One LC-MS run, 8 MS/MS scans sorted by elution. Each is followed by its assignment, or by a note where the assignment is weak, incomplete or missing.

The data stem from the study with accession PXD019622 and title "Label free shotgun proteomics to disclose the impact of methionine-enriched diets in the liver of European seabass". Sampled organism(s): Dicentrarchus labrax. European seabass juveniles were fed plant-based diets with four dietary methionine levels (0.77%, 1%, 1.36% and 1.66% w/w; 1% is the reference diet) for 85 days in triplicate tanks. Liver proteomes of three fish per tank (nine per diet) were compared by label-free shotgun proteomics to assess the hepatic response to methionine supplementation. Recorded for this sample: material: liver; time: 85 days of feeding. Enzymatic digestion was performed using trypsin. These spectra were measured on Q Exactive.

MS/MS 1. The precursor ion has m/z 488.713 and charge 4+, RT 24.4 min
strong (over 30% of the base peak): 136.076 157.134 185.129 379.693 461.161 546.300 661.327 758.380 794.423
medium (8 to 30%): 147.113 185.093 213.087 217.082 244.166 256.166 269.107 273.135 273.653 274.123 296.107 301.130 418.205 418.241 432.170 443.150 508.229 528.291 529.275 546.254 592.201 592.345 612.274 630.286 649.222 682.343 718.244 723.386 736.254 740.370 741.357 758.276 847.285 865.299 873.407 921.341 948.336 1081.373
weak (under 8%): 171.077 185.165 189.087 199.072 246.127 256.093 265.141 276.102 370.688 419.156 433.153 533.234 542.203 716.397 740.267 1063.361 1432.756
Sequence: IC[Carbamidomethyl]YHMGSETDPDQRDK
Reliability: 90%
Calculated mass: 1950.8200 Da
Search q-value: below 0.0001
Neutral mass: 1950.823 Da
Marked peaks: 758.380 -> y6 | 546.300 -> y4 | 379.693 -> y6^2+ | 661.327 -> y5 | 461.161 -> int. C[Carbamidomethyl]YH | 136.076 -> immonium Y | 301.130 -> int. YH | 213.087 -> int. DP | 147.113 -> y1 | 528.291 -> y4-H2O | 612.274 -> int. PDQRD | 273.653 -> y4^2+ | 269.107 -> int. HM | 592.201 -> int. C[Carbamidomethyl]YHM | 740.370 -> y6-H2O | 273.135 -> int. YH-CO | 432.170 -> int. YHM | 274.123 -> b2 | 217.082 -> int. SE | 418.241 -> y3 | 529.275 -> y4-NH3 | 185.093 -> int. DP-CO | 741.357 -> y6-NH3 | 873.407 -> y7 | 199.072 -> int. SE-H2O | 276.102 -> int. MGS | 265.141 -> y4-NH3^2+ | 370.688 -> y6-H2O^2+ | 189.087 -> int. SE-CO | 246.127 -> a2

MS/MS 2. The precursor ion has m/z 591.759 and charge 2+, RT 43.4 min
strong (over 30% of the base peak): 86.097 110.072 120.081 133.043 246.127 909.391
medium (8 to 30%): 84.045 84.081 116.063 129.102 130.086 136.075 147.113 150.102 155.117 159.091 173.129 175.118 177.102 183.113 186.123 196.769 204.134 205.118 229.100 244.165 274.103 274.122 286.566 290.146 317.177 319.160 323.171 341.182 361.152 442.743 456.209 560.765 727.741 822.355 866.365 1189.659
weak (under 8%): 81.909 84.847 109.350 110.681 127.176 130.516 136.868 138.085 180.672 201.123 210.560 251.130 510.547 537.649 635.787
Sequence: no confident match
Neutral mass: 1181.503 Da

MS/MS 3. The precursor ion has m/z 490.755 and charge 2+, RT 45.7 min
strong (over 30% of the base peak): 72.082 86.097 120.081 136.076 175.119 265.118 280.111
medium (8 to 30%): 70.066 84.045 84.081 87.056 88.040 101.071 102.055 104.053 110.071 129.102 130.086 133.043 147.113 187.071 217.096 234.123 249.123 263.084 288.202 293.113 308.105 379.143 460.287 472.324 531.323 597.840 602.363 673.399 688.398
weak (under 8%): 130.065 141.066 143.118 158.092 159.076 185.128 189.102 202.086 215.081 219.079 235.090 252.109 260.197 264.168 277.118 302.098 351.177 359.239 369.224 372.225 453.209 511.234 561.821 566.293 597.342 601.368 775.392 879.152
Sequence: C[Carbamidomethyl]FAAAATLR
Reliability: 80%
Neutral mass: 979.495 Da
Marked peaks: 120.081 -> immonium F | 86.097 -> immonium L/I | 280.111 -> a2 | 175.119 -> y1 | 673.399 -> y7 | 602.363 -> y6 | 288.202 -> y2 | 133.043 -> a1 | 308.105 -> b2 | 460.287 -> y4 | 531.323 -> y5 | 379.143 -> b3 | 372.225 -> y3-NH3 | 158.092 -> y1-NH3

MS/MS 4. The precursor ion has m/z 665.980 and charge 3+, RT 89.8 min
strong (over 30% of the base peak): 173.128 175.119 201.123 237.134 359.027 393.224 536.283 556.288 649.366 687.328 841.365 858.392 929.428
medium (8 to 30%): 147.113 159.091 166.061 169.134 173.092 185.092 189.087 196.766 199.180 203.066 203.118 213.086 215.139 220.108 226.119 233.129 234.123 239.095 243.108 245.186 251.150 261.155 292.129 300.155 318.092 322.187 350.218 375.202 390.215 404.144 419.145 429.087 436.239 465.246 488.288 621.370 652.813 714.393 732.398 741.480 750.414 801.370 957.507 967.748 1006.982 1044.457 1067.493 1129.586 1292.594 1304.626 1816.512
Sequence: unidentified
Neutral mass: 1994.918 Da

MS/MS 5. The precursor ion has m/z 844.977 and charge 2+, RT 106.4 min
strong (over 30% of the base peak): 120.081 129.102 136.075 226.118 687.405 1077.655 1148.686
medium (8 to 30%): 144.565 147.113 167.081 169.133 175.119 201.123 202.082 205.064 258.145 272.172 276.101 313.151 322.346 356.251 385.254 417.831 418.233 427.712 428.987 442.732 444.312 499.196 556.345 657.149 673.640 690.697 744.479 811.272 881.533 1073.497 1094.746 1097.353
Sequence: unidentified
Neutral mass: 1687.939 Da

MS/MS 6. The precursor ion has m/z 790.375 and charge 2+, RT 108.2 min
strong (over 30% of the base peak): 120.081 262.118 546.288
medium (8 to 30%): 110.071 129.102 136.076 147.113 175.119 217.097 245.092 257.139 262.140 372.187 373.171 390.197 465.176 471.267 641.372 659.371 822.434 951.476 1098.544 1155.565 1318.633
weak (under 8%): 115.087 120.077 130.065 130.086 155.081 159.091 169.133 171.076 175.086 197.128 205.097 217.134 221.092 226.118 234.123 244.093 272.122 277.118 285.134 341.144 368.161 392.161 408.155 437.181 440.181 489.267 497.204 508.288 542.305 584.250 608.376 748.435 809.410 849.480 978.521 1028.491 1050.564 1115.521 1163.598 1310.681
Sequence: no peptide assigned
Neutral mass: 1578.735 Da

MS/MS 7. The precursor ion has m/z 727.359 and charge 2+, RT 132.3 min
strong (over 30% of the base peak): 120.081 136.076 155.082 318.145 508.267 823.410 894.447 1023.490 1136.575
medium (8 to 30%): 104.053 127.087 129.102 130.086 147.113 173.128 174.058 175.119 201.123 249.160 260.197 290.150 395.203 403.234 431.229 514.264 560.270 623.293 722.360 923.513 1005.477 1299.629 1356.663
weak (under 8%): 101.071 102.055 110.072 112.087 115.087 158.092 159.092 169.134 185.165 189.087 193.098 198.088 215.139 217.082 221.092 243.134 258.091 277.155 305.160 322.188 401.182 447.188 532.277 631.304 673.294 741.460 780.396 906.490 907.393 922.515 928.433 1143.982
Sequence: unassigned
Neutral mass: 1452.703 Da

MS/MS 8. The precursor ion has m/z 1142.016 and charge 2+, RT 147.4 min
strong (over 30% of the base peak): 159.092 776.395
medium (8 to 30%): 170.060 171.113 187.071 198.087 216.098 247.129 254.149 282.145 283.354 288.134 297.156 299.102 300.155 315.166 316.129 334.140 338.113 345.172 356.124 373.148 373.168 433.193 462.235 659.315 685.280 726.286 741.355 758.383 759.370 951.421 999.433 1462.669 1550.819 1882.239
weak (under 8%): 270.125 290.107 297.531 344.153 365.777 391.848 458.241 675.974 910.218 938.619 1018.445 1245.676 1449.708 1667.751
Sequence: none found
Neutral mass: 2282.017 Da